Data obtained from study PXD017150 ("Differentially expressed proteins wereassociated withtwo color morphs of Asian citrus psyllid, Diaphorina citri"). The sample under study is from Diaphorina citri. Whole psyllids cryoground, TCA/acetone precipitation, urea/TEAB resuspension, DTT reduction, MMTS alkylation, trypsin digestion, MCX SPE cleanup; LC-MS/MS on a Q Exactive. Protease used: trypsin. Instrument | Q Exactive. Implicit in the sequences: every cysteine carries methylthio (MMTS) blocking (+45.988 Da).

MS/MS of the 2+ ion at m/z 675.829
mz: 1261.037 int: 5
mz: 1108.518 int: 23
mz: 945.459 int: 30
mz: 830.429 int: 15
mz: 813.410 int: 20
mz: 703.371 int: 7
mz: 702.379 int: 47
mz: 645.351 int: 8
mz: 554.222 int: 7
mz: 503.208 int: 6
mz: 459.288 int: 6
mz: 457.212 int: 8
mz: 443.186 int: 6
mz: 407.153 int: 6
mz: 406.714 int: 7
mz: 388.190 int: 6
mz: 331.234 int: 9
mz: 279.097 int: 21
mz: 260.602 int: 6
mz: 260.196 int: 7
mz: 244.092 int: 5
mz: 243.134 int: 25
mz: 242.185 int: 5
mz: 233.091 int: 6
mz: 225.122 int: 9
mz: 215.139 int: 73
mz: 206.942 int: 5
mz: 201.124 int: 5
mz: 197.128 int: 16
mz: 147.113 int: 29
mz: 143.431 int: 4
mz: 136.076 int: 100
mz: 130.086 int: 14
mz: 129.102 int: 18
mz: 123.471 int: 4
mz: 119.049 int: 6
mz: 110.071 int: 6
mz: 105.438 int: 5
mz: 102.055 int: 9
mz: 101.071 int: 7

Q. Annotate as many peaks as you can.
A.
m/z 147.11: y1
m/z 260.20: y2
m/z 331.23: y3
m/z 459.29: y4
m/z 645.35: y6
m/z 702.38: y7
m/z 830.43: y8
m/z 945.46: y9
m/z 1108.52: y10
m/z 243.13: b2
m/z 129.10: y1-H2O
m/z 130.09: y1-NH3
m/z 242.19: y2-H2O
m/z 813.41: y8-NH3
m/z 406.71: y8-H2O^2
m/z 225.12: b2-H2O
m/z 388.19: b3-H2O
m/z 503.21: b4-H2O
m/z 102.06: a1
m/z 215.14: a2
m/z 244.09: internal DQ
m/z 279.10: internal YD
m/z 407.15: internal YDQ
m/z 101.07: Imm-Q
m/z 136.08: Imm-Y

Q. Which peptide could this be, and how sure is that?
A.
#1 ELYDQGGEQAIK 99%